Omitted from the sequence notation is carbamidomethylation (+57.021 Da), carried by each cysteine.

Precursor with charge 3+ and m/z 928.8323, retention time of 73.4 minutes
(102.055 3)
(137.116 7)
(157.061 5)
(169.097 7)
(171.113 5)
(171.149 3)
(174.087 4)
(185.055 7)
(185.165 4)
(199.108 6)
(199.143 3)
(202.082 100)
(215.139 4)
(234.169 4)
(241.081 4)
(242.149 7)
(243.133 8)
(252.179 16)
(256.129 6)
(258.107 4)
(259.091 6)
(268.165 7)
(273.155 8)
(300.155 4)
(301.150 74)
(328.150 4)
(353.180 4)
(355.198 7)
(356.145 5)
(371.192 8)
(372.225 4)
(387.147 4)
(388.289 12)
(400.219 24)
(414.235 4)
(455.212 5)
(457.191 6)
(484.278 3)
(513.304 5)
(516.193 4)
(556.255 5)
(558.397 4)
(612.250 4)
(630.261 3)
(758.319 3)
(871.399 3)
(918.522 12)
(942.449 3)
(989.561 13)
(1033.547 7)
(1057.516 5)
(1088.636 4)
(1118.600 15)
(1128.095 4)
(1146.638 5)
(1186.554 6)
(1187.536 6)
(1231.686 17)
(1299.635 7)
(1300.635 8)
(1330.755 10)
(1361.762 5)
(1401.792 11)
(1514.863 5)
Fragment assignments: y2 +PK(+8) (252.18) | y3 +K(+8) (388.29) | y5 +AV (558.40) | y9 (918.52) | y10 +A (989.56) | y11 +E (1118.60) | y12 +L (1231.69) | y13 +V (1330.76) | y14 +A (1401.79) | y15 +L (1514.86) | b2 +SN (202.08) | b3 +V (301.15) | b4 +V (400.22) | b5 +I (513.30) | y1-H2O (137.12) | y2-H2O (234.17) | b2-NH3 (185.06) | a2 (174.09) | a3 (273.16) | a4 (372.23) | internal AV (171.11) | internal VV-CO (171.15) | internal VV (199.14) | internal EL-CO (215.14) | internal EE-H2O (241.08) | internal IQ (242.15) | internal EL (243.13) | internal QE (258.11) | internal EE (259.09) | internal EAV (300.16) | internal IQE-H2O (353.18) | internal IQE (371.19) | internal QEEE (516.19) | immonium E (102.06)
Ranked matches: {"SNVVIQEEELELAVLEAGSSEAVK(+8)PK(+8)": 0.99}
Chemical formula: C108[13C]12H202N26[15N]4O44; Mass error: -0.9 ppm; Matched intensity: 74%; Cleavages seen: 14 of 25; Protein match: ATPase family AAA domain-containing protein 5 (ATAD5, Q96QE3); Position in protein: 369-394; Protein's organism: Homo sapiens; Stretches of unproven order: S1-N2, Q6-E11, G18-E21, A22-V23, P25-K26

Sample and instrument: The origin of the sample is Homo sapiens. Recorded for this sample: strain: HEK293T; material: nuclear extract pull-down; extract: mononucleosome pull-down, in-gel digest; bait: H2AK119ub1 mononucleosome and unmodified H2A mononucleosome mixed. The digest was prepared with trypsin. Fragmentation: HCD; instrument: Q Exactive.